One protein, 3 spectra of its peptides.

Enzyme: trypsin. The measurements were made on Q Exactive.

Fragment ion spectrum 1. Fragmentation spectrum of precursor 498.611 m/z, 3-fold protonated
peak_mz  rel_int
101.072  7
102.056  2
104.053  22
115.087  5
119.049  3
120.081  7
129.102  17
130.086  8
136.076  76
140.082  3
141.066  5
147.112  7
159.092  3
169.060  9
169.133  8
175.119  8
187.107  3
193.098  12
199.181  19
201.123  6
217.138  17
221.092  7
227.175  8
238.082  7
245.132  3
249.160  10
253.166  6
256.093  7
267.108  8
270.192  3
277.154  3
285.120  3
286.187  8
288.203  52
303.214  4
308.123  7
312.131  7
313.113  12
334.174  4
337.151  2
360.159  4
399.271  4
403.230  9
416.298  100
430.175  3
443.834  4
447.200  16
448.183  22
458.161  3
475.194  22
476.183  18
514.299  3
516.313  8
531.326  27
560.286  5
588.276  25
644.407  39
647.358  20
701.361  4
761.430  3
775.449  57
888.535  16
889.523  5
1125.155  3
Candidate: QGSGYLIMLDIRK - 0.99
What each peak is: 147.112 is y1, 303.214 is y2, 416.298 is y3, 531.326 is y4, 644.407 is y5, 775.449 is y6, 888.535 is y7, 129.102 is y1-18, 130.086 is y1-17, 286.187 is y2-17, 399.271 is y3-17, 514.299 is y4-17, 169.060 is b2-17, 256.093 is b3-17, 312.131 is b4-18, 313.113 is b4-17, 475.194 is b5-18, 476.183 is b5-17, 588.276 is b6-18, 701.361 is b7-18, 101.072 is a1, 193.098 is internal-GY-28, 199.181 is internal-LI-28, 217.138 is internal-IM-28, 221.092 is internal-GY, 227.175 is internal-LI, 245.132 is internal-IM, 249.160 is internal-YL-28, 270.192 is internal-IR, 277.154 is internal-YL, 308.123 is internal-SGY, 334.174 is internal-GYL, 360.159 is internal-MLD, 104.053 is immonium M, 136.076 is immonium Y

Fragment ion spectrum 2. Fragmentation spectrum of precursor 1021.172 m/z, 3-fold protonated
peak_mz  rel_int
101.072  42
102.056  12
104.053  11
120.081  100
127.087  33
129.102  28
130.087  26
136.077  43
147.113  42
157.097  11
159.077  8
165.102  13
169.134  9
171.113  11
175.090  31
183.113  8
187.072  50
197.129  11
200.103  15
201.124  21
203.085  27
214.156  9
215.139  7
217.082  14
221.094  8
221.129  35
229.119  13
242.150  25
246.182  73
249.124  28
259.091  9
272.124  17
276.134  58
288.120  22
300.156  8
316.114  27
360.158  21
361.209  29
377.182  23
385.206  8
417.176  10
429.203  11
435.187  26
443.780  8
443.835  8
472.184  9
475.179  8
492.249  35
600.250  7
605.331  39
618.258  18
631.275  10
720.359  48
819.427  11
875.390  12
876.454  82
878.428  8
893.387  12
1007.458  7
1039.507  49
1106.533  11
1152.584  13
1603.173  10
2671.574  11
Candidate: AMTDAQFQLVTFQLGEELYGVDIMDVK - 0.99
What each peak is: 147.113 is y1, 246.182 is y2, 361.209 is y3, 492.249 is y4, 605.331 is y5, 720.359 is y6, 819.427 is y7, 876.454 is y8, 1039.507 is y9, 1152.584 is y10, 203.085 is b2, 618.258 is b6, 893.387 is b8, 129.102 is y1-18, 130.087 is y1-17, 472.184 is b5-18, 600.250 is b6-18, 175.090 is a2, 276.134 is a3, 157.097 is internal-GV, 159.077 is internal-DA-28, 171.113 is internal-LG, 183.113 is internal-VT-18, 187.072 is internal-DA, 200.103 is internal-AQ, 201.124 is internal-VT, 214.156 is internal-QL-28, 217.082 is internal-TD, 221.094 is internal-YG, 221.129 is internal-TF-28, 229.119 is internal-DI, 242.150 is internal-QL, 249.124 is internal-TF, 259.091 is internal-EE, 272.124 is internal-GVD, 288.120 is internal-TDA, 300.156 is internal-LGE, 316.114 is internal-GEE, 360.158 is internal-DIM, 377.182 is internal-TFQ, 385.206 is internal-GVDI, 435.187 is internal-YGVD, 101.072 is immonium Q, 102.056 is immonium E, 104.053 is immonium M, 120.081 is immonium F, 136.077 is immonium Y

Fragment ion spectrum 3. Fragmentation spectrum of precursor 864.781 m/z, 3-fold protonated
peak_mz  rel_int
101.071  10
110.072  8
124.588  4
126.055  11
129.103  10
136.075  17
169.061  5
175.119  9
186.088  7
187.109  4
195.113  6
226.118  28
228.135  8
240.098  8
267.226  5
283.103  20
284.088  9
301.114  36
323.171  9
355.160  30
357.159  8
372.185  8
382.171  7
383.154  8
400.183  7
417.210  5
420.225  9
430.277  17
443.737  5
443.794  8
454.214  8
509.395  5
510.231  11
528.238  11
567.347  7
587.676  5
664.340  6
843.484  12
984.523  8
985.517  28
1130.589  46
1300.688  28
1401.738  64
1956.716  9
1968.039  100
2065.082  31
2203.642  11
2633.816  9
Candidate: QGDVQPPPQMITGIGTEYIHGVVR - 0.99
What each peak is: 175.119 is y1, 430.277 is y4, 843.484 is y7, 1130.589 is y10, 1300.688 is y12, 1401.738 is y13, 1968.039 is y18, 984.523 is y18^2+, 2065.082 is y19, 186.088 is b2, 301.114 is b3, 400.183 is b4, 528.238 is b5, 169.061 is b2-17, 283.103 is b3-18, 284.088 is b3-17, 382.171 is b4-18, 383.154 is b4-17, 510.231 is b5-18, 101.071 is a1, 372.185 is a4, 195.113 is internal-PP, 226.118 is internal-QP, 228.135 is internal-VQ, 323.171 is internal-QPP, 357.159 is internal-PQM, 420.225 is internal-QPPP, 454.214 is internal-PPQM, 110.072 is immonium H, 136.075 is immonium Y

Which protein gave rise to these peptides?
Chemotaxis protein CheW (cheW, A0A0B7GQA5, Treponema phagedenis).

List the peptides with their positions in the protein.
AMTDAQFQLVTFQLGEELYGVDIMDVK (2-28), QGDVQPPPQMITGIGTEYIHGVVR (108-131), QGSGYLIMLDIRK (132-144).

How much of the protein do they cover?
41% (64 of 157 residues).